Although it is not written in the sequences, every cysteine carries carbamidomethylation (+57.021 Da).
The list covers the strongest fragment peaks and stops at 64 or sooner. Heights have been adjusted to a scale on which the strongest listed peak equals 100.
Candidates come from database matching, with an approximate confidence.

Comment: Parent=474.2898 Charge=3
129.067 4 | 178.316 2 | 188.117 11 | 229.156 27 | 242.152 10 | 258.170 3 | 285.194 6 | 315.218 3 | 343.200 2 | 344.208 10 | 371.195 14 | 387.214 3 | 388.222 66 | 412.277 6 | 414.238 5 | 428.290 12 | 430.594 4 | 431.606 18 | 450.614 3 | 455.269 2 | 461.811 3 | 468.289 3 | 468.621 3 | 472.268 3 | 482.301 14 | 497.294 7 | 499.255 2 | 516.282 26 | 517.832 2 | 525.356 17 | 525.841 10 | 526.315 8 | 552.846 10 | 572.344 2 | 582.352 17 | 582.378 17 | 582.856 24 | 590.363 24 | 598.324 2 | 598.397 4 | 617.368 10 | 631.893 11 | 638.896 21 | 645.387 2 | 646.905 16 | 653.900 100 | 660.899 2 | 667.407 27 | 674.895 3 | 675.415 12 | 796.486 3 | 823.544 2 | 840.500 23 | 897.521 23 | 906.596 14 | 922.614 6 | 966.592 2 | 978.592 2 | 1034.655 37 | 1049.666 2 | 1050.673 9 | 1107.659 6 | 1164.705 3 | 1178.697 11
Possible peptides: {"AGLEQVPKGLPAKL": 0.99}
Chemical formula: C65H113N17O18
Error: +1.8 ppm
Bonds covered: 12 of 13
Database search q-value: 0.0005
From protein: Monocyte differentiation antigen CD14 (CD14, P08571)
Taxon: Homo sapiens
Order taken from the database: P7-K8
Fragment ions:
mz,ion
428.290,y4
598.397,y6
823.544,y8
412.277,y8++
922.614,y9
461.811,y9++
1050.673,y10
525.841,y10++
590.363,y11++
646.905,y12++
431.606,y12+++
675.415,y13++
450.614,y13+++
315.218,z3
525.356,z5
582.378,z6
906.596,z9
1034.655,z10
517.832,z10++
582.352,z11++
638.896,z12++
667.407,z13++
129.067,b2
242.152,b3
371.195,b4
499.255,b5
598.324,b6
497.294,b10++
645.387,b13++
388.222,c4
516.282,c5
840.500,c8
897.521,c9
1107.659,c11
1178.697,c12
653.900,c13++
1164.705,z11+H
258.170,c3-H
387.214,c4-H
343.200,a4
468.289,parent-H2O+++
468.621,parent-NH3+++
582.856,z11++ iso1

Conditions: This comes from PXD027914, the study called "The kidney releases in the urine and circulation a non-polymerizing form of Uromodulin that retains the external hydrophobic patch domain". Species sampled: Homo sapiens. The sample: method: Orbitrap Fusion Lumos, chymotrypsin digest, EThcD. Proteolytic enzyme: chymotrypsin. The spectra were recorded with EThcD fragmentation.